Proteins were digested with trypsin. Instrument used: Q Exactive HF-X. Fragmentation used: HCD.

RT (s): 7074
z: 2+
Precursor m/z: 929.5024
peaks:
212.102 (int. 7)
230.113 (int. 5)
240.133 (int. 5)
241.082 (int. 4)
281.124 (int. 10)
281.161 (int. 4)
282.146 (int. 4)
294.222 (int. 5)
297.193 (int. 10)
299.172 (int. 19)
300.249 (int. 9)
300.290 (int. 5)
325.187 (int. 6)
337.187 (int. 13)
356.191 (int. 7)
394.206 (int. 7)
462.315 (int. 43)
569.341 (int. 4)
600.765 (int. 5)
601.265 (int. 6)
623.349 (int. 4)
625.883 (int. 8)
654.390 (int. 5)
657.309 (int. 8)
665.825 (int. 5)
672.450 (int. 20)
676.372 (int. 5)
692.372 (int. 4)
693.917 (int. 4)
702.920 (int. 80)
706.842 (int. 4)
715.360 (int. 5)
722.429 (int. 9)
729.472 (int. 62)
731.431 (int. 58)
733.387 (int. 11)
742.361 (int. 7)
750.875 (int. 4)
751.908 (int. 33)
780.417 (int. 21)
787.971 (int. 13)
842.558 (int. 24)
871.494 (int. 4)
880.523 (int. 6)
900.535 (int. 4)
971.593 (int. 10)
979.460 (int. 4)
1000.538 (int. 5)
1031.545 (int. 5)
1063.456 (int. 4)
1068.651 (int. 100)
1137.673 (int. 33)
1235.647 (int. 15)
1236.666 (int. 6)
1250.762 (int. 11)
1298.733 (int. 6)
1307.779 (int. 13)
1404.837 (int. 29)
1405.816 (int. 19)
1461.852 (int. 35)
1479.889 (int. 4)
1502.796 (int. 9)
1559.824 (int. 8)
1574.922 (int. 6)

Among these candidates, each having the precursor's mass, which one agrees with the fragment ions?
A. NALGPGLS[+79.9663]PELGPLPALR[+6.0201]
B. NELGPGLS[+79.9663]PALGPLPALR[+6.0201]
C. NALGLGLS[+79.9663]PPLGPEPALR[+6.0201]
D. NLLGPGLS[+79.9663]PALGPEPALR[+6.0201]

A (NALGPGLS[+79.9663]PELGPLPALR[+6.0201]).

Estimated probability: 0.99
Explained peaks: 212.102 (int GPG), 281.161 (b3-H2O), 282.146 (b3-NH3), 294.222 (y2), 299.172 (b3), 325.187 (int LGPG), 356.191 (b4), 462.315 (y4), 569.341 (y11-H3PO4 2+), 623.349 (b7), 625.883 (y12-H3PO4 2+), 654.390 (y13-H3PO4 2+), 672.450 (y6), 692.372 (b8-H3PO4), 702.920 (y14-H3PO4 2+), 729.472 (y7), 731.431 (y15-H3PO4 2+), 751.908 (y14 2+), 780.417 (y15 2+), 787.971 (y16-H3PO4 2+), 842.558 (y8), 880.523 (precursor-H3PO4 2+), 971.593 (y9), 1031.545 (b11-H3PO4), 1068.651 (y10), 1137.673 (y11-H3PO4), 1235.647 (y11), 1250.762 (y12-H3PO4), 1307.779 (y13-H3PO4), 1404.837 (y14-H3PO4), 1461.852 (y15-H3PO4), 1502.796 (y14), 1559.824 (y15), 1574.922 (y16-H3PO4)